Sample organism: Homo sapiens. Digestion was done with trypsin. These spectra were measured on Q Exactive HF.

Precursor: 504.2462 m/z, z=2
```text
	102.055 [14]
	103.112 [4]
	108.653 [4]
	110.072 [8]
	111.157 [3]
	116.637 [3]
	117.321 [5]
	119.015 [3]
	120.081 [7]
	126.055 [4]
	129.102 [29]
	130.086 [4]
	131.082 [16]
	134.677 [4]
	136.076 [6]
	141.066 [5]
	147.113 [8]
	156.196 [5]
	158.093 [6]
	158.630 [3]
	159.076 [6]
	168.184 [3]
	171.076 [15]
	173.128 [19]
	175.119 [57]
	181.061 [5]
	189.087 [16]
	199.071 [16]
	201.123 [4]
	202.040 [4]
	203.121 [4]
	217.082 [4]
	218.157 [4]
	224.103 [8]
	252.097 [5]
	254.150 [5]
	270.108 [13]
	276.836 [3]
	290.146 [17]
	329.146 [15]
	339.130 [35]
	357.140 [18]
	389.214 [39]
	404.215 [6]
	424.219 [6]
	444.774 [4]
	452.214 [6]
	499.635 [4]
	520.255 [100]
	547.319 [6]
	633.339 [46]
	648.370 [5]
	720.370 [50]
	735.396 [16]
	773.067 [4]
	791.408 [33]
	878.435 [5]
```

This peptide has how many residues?
9 residues long.

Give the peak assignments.
y1 +R = 175.119 | y2 +D = 290.146 | y3 +V = 389.214 | y4 +M = 520.255 | y5 +L = 633.339 | y6 +S = 720.370 | y7 +A = 791.408 | y8 +S = 878.435 | b2 +ES = 217.082 | y1-NH3 = 158.093 | b2-H2O = 199.071 | b3-H2O = 270.108 | b4-H2O = 357.140 | a1 = 102.055 | a2 = 189.087 | int(SA-CO) = 131.082 | int(SA-H2O) = 141.066 | int(SA) = 159.076 | int(SL-CO) = 173.128 | int(SL) = 201.123

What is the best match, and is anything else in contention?
  ESASLMVDR 99%

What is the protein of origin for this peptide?
Complement C2 (C2, P06681), residues 275 to 283.

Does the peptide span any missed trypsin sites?
Zero.

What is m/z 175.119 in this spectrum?
It is y1 at m/z 175.119: the last residue (R), charge 1+.

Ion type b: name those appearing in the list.
b2.